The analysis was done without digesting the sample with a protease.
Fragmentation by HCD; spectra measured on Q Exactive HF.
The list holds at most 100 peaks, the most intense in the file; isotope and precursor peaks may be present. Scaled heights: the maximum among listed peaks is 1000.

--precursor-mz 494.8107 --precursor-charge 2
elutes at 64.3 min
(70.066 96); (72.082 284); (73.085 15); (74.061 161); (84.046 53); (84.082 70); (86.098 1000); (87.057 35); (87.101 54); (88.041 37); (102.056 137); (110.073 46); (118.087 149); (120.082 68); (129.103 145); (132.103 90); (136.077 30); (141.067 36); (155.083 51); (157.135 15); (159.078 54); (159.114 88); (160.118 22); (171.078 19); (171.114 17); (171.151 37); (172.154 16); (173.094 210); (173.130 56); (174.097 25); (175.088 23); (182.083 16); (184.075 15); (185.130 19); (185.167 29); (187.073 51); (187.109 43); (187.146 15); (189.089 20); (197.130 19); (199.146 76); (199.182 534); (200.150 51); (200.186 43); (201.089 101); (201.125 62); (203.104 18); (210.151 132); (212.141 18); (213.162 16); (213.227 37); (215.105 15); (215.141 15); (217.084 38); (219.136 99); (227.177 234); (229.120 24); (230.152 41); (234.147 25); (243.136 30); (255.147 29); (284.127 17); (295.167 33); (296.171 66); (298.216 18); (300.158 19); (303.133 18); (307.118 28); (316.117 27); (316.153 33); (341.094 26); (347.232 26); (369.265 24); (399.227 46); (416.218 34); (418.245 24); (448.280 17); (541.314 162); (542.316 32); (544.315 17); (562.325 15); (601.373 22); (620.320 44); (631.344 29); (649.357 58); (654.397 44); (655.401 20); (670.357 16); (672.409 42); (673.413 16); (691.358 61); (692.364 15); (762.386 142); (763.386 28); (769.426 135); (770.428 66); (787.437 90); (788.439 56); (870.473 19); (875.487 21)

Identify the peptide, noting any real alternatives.
LIISNTKSL
How sure: 0.99

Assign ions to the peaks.
immonium T at 74.061 | immonium K-NH3 at 84.082 | immonium L/I at 86.098 | immonium N at 87.057 | immonium L/I+i at 87.101 | y(1) at 132.103 | a(2) at 199.182 | a(2)+i at 200.186 | y(2)-H2O at 201.125 | y(2) at 219.136 | b(2) at 227.177 | int. SNT at 303.133 | y(3) at 347.232 | int. ISNT at 416.218 | y(4) at 448.280 | y(5)-H2O at 544.315 | y(5) at 562.325 | y(6)-H2O at 631.344 | y(6) at 649.357

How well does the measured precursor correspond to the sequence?
Taking 494.8055 as the calculated m/z, the error equals +10.5 ppm.